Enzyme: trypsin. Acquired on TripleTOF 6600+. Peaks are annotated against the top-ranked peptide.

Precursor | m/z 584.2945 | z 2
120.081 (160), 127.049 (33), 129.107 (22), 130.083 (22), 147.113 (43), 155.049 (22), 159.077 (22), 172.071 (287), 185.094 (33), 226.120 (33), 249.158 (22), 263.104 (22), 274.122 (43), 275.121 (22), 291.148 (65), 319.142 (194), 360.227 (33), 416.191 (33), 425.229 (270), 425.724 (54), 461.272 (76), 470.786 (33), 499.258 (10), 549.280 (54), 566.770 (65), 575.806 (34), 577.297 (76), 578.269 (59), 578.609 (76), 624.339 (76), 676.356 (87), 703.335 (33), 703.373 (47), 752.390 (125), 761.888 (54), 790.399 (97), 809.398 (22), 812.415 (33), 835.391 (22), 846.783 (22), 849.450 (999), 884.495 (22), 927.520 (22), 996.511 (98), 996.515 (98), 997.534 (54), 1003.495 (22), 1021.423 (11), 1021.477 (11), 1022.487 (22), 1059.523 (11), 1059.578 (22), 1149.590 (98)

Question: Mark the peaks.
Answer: 147.113 is y1+ +K, 360.227 is y3+ +NV, 461.272 is y4+ +T, 624.339 is y5+ +Y, 752.390 is y6+ +Q, 849.450 is y7+ +P, 425.229 is y7++, 996.515 is y8+ +F, 172.071 is b2+ +GN, 319.142 is b3+ +F, 416.191 is b4+ +P, 1021.477 is b9+, 291.148 is a3+, 226.120 is internal-PQ, 120.081 is immonium F

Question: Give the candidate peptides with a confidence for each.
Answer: GNFPQYTNVK
Posterior probability: 0.99
Other candidates: n/a

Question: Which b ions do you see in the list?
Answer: b2, b3, b4 and b9.

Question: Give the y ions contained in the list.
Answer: y1, y3, y4, y5, y6, y7 and y8.

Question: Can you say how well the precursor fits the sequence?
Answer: A theoretical m/z of 584.2933 puts the error at +2.1 ppm.